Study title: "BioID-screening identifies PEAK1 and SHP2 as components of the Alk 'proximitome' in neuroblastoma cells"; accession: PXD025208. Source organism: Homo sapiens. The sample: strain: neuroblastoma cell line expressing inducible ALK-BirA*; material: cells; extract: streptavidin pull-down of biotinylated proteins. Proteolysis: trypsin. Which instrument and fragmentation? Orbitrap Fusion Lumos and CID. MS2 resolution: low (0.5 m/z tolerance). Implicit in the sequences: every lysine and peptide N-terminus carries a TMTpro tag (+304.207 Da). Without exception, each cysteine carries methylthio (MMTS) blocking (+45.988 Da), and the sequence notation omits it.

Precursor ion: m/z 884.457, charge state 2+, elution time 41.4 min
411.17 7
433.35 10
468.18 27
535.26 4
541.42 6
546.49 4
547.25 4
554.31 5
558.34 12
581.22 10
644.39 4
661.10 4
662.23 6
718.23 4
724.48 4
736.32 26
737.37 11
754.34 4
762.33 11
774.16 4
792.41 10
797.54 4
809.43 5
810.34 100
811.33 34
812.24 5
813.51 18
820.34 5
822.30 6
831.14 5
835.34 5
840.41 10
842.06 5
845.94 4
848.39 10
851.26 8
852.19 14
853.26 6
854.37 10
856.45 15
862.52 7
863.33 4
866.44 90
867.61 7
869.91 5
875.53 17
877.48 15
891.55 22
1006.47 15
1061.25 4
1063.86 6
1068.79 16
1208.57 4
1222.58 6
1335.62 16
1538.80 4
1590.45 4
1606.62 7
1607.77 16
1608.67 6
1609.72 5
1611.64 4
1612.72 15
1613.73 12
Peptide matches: {"QLSEDETTTQGVR": 0.90}
Chemical formula: C66[13C]7H123N19[15N]2O29
Share of listed intensity explained: 16%
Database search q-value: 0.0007
Organism: Homo sapiens
Precursor neutral mass: 1766.899 Da
Order taken from the database: S3-D5, E6-T8, T9-R13
Fragment annotation: {"y8": 891.55, "y11": 1222.58, "y12": 1335.62, "b1": 433.35, "b5": 877.48, "b8": 1208.57, "y6-17": 644.39, "b4 or y7": 762.33, "y9 or b6": 1006.47, "prec-18(2+)": 875.53}